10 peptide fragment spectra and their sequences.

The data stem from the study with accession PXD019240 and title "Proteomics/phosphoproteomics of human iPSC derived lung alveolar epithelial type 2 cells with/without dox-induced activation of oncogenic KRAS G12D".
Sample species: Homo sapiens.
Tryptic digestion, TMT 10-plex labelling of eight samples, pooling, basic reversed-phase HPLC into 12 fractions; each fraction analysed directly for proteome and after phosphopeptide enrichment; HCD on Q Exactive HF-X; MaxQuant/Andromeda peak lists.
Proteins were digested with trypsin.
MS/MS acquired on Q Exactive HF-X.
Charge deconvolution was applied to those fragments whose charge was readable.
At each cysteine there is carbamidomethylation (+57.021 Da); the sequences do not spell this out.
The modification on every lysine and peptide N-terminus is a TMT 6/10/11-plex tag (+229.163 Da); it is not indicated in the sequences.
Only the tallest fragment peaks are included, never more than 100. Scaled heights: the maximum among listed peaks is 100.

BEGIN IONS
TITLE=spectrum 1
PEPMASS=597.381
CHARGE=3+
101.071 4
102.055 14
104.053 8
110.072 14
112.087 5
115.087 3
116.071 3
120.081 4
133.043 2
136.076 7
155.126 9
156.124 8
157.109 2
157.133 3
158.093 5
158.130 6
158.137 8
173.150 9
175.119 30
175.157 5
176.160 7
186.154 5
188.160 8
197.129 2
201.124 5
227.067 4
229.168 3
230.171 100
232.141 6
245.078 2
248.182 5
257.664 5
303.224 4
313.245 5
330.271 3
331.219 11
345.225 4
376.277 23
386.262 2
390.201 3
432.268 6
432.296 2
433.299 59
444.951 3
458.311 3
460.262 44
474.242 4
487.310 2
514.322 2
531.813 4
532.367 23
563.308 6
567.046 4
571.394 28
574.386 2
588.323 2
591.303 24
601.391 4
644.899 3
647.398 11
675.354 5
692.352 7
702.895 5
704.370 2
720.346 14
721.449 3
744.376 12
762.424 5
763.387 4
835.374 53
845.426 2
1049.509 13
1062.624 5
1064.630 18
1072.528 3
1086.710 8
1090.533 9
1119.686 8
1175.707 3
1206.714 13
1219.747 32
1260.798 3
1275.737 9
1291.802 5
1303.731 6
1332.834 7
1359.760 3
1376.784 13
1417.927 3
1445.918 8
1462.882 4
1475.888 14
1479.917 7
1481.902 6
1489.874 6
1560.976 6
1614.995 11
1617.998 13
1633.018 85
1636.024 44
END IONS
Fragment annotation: y1 +R (175.119), y2 +G (232.141), y3 +I (345.225), y4 +L (458.311), y5 +I (571.394), b1 +C (390.201), b4 +KKD (1219.747), b5 +I (1332.834), b6 +L (1445.918), y1-H2O (157.109), y1-NH3 (158.093), b3-H2O (1086.710), a6 (1417.927), imm R-NH3 (112.087), imm C(cam) (133.043), cleaved tag (230.171)
Ranked matches:
1) CKKDILIGR 90%
Mods: only the fixed ones
Chemical formula: C71[13C]12H147N18[15N]3O19S
Cleavages seen: 6 of 8
Precursor neutral mass: 1789.121 Da
Residues whose order the peaks leave open: K2-D4

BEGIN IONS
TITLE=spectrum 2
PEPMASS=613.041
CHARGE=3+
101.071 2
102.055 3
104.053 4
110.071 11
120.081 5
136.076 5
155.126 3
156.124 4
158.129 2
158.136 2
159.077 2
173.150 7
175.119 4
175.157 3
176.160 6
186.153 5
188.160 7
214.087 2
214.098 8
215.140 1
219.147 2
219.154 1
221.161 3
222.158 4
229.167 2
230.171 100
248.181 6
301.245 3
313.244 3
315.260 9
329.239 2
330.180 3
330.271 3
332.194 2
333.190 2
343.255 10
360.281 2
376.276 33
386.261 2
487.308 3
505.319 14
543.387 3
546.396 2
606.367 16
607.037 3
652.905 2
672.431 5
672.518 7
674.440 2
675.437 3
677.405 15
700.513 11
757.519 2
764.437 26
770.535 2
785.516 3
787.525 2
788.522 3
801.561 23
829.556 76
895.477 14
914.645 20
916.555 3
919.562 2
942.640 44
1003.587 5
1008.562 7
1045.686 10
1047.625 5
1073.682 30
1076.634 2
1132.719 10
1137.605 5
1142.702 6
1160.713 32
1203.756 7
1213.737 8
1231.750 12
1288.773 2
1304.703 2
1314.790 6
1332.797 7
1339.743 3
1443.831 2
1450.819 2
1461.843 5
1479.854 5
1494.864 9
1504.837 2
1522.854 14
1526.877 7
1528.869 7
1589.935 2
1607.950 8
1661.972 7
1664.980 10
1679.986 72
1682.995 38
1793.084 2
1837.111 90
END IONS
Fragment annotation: y1 +K (376.276), y2 +E (505.319), y3 +T (606.367), y4 +A (677.405), y5 +S (764.437), y6 +M (895.477), y7 +L (1008.562), y8 +E (1137.605), y9 +K (1494.864), b1 +L (343.255), b2 +K (700.513), b3 +E (829.556), b4 +L (942.640), b5 +M (1073.682), b6 +S (1160.713), b7 +A (1231.750), b8 +T (1332.797), b9 +E (1461.843), y2-H2O (487.308), b6-H2O (1142.702), b7-H2O (1213.737), b8-H2O (1314.790), b9-H2O (1443.831), a1 (315.260), a2 (672.518), a3 (801.561), a4 (914.645), a5 (1045.686), a6 (1132.719), a7 (1203.756), parent-H2O+++ (607.037), parent (1837.111), int SA (159.077), imm E (102.055), imm M (104.053), cleaved tag (230.171)
Ranked matches:
1) LKELMSATEK 99%
Mods: only the fixed ones
Chemical formula: C73[13C]12H148N15[15N]3O23S
Cleavages seen: 9 of 9
Precursor neutral mass: 1836.101 Da
Residues whose order the peaks leave open: none

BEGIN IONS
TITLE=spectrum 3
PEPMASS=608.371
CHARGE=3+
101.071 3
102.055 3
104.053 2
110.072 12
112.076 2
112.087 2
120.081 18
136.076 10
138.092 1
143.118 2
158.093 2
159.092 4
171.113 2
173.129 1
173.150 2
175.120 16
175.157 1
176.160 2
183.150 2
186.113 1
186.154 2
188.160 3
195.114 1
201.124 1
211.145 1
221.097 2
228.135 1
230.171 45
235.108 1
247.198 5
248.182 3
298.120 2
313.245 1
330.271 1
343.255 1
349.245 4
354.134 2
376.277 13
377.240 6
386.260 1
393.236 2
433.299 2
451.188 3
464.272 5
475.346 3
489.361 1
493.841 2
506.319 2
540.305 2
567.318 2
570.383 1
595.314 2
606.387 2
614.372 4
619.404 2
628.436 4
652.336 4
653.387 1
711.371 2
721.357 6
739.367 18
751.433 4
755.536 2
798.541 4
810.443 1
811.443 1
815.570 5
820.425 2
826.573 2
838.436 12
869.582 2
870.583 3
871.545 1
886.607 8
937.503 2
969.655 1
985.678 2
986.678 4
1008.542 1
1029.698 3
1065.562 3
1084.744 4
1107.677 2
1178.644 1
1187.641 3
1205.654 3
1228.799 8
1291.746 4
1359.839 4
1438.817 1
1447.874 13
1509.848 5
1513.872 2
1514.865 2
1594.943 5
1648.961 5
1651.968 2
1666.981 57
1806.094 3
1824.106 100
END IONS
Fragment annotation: y1 +R (175.120), y5 (815.570), y6 +A (886.607), y7 +V (985.678), y8 +V (1084.744), y10 +GS (1228.799), y11 +M (1359.839), b1 +F (377.240), b2 +S (464.272), b3 +M (595.314), b4 +G (652.336), b5 +S (739.367), b6 +V (838.436), b7 +V (937.503), b8 +A (1008.542), b9 +G (1065.562), b10 +L (1178.644), y1-NH3 (158.093), y3-NH3 (628.436), y5-NH3 (798.541), y6-NH3 (869.582), y10-NH3++ (606.387), b5-H2O (721.357), b6-H2O (820.425), a1 (349.245), a3 (567.318), a5 (711.371), a6 (810.443), int VAG (228.135), imm M (104.053), imm R-NH3 (112.087), imm F (120.081), cleaved tag (230.171)
Ranked matches:
1) FSMGSVVAGLLKR 99%
Mods: only the fixed ones
Chemical formula: C77[13C]8H145N19[15N]2O20S
Cleavages seen: 11 of 12
Precursor neutral mass: 1822.091 Da
Residues whose order the peaks leave open: L11-K12

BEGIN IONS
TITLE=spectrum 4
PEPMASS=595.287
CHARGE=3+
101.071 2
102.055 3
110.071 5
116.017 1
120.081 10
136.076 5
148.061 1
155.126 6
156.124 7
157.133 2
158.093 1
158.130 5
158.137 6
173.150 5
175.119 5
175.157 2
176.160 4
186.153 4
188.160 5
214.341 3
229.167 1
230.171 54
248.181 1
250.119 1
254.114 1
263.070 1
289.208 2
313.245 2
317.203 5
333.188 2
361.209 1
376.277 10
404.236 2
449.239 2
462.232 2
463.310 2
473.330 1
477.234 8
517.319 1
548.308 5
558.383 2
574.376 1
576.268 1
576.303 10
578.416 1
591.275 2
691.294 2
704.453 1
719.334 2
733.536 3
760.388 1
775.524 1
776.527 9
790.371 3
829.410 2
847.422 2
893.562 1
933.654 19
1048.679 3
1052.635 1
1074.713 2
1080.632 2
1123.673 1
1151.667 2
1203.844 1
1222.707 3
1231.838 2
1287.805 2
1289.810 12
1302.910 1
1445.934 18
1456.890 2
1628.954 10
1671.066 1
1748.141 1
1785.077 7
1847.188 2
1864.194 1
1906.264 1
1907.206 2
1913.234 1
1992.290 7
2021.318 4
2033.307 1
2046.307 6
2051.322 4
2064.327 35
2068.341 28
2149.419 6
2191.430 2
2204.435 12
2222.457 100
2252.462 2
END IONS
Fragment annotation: y1 +R (175.119), y3 +SA (333.188), y4 +E (462.232), y5 +E (591.275), y6 +Q (719.334), y7 +A (790.371), b1 +S (317.203), b2 +C (477.234), b3 +V (576.303), b5 +PS (760.388), b6 +S (847.422), y1-NH3 (158.093), b6-H2O (829.410), a1 (289.208), a2 (449.239), a3 (548.308), imm Q (101.071), imm E (102.055), imm F (120.081), cleaved tag (230.171)
Ranked matches:
1) SCVPSSFAQEESAR 90%
Mods: only the fixed ones
Chemical formula: C71[13C]4H119N20[15N]O27S
Cleavages seen: 11 of 13
Precursor neutral mass: 1782.839 Da
Residues whose order the peaks leave open: P4-S5, S12-A13

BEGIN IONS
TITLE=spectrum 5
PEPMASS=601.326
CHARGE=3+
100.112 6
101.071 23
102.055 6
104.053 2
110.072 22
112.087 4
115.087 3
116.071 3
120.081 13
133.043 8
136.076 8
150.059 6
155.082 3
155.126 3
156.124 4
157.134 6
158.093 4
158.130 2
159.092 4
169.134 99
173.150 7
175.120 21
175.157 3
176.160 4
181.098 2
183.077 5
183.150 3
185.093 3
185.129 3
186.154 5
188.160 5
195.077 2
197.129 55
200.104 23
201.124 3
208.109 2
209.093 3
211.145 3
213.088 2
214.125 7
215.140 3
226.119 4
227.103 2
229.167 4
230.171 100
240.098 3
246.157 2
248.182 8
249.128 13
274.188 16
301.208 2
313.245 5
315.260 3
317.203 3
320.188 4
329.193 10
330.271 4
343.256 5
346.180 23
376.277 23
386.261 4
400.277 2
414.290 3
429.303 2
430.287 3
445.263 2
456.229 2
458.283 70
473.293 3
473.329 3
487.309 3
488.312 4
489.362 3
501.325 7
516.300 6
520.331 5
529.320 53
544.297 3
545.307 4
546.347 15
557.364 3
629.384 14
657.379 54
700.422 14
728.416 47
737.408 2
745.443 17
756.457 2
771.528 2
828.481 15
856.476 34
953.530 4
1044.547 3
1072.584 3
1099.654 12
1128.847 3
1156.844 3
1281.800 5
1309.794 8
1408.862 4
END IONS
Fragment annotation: y1 +K (376.277), y4 +VDM[Oxidation] (737.408), b1 +I (343.256), b2 +G (400.277), b3 +E (529.320), b4 +Q (657.379), a1 (315.260), a3 (501.325), a4 (629.384), imm Q (101.071), imm E (102.055), imm M (104.053), imm H (110.072), imm R-NH3 (112.087), cleaved tag (230.171)
Ranked matches:
1) IGEQDHRVDM[Oxidation]K 95%
Mods: oxidation on M10
Chemical formula: C70[13C]8H130N20[15N]2O24S
Cleavages seen: 6 of 10
Precursor neutral mass: 1800.956 Da
Residues whose order the peaks leave open: D5-R7, V8-M10

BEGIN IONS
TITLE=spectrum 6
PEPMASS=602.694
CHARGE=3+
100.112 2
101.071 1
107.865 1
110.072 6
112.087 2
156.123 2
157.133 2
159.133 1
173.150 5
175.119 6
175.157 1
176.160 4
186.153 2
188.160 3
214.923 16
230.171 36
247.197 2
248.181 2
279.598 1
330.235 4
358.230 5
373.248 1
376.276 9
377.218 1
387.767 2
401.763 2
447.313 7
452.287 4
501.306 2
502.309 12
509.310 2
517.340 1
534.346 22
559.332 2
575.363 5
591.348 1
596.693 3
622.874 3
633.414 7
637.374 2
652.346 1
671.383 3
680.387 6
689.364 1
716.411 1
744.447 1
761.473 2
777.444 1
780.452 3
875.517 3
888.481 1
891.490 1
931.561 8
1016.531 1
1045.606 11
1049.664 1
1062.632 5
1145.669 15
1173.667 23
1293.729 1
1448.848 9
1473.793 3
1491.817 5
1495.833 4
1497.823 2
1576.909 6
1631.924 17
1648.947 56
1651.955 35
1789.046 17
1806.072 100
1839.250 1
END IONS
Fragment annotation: y1 +K (376.276), y2 +A (447.313), y3 +S (534.346), y4 +V (633.414), y5 +Q (761.473), y6 +N (875.517), y9 +SKE (1448.848), b1 +Q (358.230), b3++ +SK (401.763), b4 +E (931.561), b5 +N (1045.606), b6 +Q (1173.667), b8++ +VS (680.387), y5-NH3 (744.447), y9-NH3++ (716.411), b8-H2O++ (671.383), a1 (330.235), a6 (1145.669), parent-H2O+++ (596.693), parent (1806.072), imm Q (101.071), cleaved tag (230.171)
Ranked matches:
1) QSKENQVSAK 99%
Mods: only the fixed ones
Chemical formula: C69[13C]12H139N18[15N]3O24
Cleavages seen: 8 of 9
Precursor neutral mass: 1805.060 Da
Residues whose order the peaks leave open: S2-K3

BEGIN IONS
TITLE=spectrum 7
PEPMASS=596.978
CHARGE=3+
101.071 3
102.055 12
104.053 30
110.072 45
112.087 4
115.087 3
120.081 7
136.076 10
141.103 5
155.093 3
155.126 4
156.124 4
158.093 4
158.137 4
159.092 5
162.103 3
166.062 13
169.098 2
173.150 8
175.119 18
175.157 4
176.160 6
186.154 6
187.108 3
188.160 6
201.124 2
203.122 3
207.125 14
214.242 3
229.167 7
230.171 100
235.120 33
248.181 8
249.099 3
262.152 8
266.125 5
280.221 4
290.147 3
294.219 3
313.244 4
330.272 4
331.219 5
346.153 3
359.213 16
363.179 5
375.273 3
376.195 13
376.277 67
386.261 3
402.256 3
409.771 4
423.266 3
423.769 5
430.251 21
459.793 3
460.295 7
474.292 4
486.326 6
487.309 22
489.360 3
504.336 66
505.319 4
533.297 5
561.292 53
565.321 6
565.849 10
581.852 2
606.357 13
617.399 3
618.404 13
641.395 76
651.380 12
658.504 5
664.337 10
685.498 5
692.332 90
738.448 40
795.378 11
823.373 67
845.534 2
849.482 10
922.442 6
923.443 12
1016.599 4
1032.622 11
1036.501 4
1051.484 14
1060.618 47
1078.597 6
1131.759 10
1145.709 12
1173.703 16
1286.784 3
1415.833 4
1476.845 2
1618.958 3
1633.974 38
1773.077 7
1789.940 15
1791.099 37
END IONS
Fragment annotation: y1 +K (376.277), y2 +Q (504.336), y3 +H (641.395), y4 +P (738.448), b1 +E (359.213), b2 +A (430.251), b3 +M (561.292), b4 +M (692.332), b5 +M (823.373), b6 +V (922.442), b7 +E (1051.484), y2-H2O (486.326), y2-NH3 (487.309), y5-H2O (849.482), a1 (331.219), a2 (402.256), a3 (533.297), a4 (664.337), a5 (795.378), int PH-CO (207.125), int PH (235.120), int HQ (266.125), int PHQ (363.179), imm Q (101.071), imm E (102.055), imm M (104.053), imm H (110.072), cleaved tag (230.171)
Ranked matches:
1) EAMMMVEPHQK 99%
Mods: only the fixed ones
Chemical formula: C71[13C]8H131N17[15N]2O21S3
Cleavages seen: 10 of 10
Precursor neutral mass: 1787.912 Da
Residues whose order the peaks leave open: none

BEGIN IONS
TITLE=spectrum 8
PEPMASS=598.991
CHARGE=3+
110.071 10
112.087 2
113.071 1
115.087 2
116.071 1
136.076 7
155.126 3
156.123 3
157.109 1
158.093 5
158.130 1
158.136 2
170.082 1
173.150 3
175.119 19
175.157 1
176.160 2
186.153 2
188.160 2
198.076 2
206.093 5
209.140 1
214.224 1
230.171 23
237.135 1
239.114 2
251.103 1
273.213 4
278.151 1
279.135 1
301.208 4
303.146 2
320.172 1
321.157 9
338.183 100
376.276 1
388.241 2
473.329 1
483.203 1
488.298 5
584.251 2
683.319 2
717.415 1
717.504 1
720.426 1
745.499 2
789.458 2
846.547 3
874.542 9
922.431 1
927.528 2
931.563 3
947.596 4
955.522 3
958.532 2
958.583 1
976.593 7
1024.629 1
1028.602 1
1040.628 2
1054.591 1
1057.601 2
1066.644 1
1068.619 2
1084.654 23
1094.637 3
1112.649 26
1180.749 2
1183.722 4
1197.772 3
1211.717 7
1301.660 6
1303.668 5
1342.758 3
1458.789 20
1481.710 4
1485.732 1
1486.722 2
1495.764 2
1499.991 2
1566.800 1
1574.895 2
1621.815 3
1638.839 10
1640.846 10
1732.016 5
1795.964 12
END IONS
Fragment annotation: y1 +R (175.119), y2 +Y (338.183), y4 +MD (584.251), y5 +V (683.319), b1 +A (301.208), b2 +S (388.241), b3 +K (745.499), b4 +E (874.542), b5++ +T (488.298), b6 +H (1112.649), b7 +V (1211.717), b8 +M (1342.758), y1-H2O (157.109), y1-NH3 (158.093), y2-H2O (320.172), y2-NH3 (321.157), b6-H2O (1094.637), a1 (273.213), a3 (717.504), a4 (846.547), a6 (1084.654), a7 (1183.722), int HV-CO (209.140), int HV (237.135), int TH (239.114), int HVMD (483.203), imm H (110.071), imm R-NH3 (112.087), imm Y (136.076), cleaved tag (230.171)
Ranked matches:
1) ASKETHVMDYR 99%
Mods: only the fixed ones
Chemical formula: C72[13C]8H129N19[15N]2O23S
Cleavages seen: 10 of 10
Precursor neutral mass: 1793.951 Da
Residues whose order the peaks leave open: none

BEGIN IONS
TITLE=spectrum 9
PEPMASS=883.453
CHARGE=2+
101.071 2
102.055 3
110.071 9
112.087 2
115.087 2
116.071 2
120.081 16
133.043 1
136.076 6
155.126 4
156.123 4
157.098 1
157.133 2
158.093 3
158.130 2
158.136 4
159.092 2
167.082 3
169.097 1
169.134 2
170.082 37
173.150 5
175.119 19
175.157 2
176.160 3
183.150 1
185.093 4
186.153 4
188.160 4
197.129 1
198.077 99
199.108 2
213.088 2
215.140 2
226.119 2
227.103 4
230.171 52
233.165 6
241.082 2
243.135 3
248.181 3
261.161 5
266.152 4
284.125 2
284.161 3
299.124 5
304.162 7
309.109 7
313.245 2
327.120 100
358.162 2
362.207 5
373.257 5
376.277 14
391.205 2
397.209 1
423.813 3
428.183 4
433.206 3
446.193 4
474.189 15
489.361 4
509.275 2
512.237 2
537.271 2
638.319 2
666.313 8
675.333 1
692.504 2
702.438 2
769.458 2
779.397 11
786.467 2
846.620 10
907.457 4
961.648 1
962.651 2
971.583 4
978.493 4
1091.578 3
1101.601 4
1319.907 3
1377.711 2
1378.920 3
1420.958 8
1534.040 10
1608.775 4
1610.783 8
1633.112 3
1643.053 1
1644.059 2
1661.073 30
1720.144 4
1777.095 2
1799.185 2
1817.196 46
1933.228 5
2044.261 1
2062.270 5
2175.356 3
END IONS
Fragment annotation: y1 +R (175.119), y2 +E (304.162), y3 +E (433.206), y5 +LE (675.333), b2 +CF (537.271), b3 +E (666.313), b4 +L (779.397), b5 +Q (907.457), b6 +A (978.493), b7 +L (1091.578), y1-NH3 (158.093), a1 (362.207), a2 (509.275), a3 (638.319), imm Q (101.071), imm E (102.055), imm R-NH3 (112.087), imm F (120.081), imm C(cam) (133.043), cleaved tag (230.171)
Ranked matches:
1) CFELQALLEEER 90%
Mods: only the fixed ones
Chemical formula: C74[13C]4H125N18[15N]O25S
Cleavages seen: 9 of 11
Precursor neutral mass: 1764.891 Da
Residues whose order the peaks leave open: C1-F2, L8-E9

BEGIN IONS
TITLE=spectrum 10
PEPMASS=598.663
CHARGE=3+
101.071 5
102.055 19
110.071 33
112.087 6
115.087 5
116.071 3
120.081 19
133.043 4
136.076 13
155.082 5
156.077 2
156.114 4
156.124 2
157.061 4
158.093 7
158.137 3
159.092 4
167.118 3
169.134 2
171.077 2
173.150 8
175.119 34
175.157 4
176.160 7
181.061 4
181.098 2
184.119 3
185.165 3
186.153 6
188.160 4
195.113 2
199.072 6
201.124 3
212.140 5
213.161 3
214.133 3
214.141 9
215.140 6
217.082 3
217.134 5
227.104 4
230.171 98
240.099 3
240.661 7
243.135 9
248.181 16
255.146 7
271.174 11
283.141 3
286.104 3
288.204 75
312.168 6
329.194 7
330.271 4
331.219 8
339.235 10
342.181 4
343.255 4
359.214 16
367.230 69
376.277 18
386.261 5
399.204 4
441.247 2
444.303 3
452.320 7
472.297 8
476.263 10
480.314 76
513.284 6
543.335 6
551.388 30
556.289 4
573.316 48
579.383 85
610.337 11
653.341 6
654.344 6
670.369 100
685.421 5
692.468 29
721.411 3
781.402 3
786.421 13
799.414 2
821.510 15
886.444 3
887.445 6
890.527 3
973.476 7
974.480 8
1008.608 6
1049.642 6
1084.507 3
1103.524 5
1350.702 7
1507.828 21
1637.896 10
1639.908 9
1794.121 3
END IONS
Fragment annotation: y1 +R (175.119), y3 +GP (329.194), y4 +F (476.263), y5 +P (573.316), y6 +P (670.369), y7 +E (799.414), y8 +S (886.444), y9 +S (973.476), b1 +H (367.230), b1++ (184.119), b2 +L (480.314), b2++ (240.661), b3 +V (579.383), b4 +L (692.468), b5 +E (821.510), y1-NH3 (158.093), y2-NH3 (255.146), y3-NH3 (312.168), y5-NH3 (556.289), y6-NH3 (653.341), y7-H2O (781.402), y10-H2O (1084.507), b6-H2O (890.527), a1 (339.235), a2 (452.320), a3 (551.388), int GP (155.082), int PP-CO (167.118), int LV-CO (185.165), int PP (195.113), int ES-H2O (199.072), int LV (213.161), int LE-CO (215.140), int ES (217.082), int EP (227.104), int LE (243.135), int PPF (342.181), int PPFG (399.204), imm E (102.055), imm H (110.071), imm R-NH3 (112.087), imm F (120.081), cleaved tag (230.171), y9 13C (974.480)
Ranked matches:
1) HLVLESSEPPFGPR 99%
Mods: only the fixed ones
Chemical formula: C79[13C]4H129N20[15N]O23
Cleavages seen: 12 of 13
Precursor neutral mass: 1792.967 Da
Residues whose order the peaks leave open: G12-P13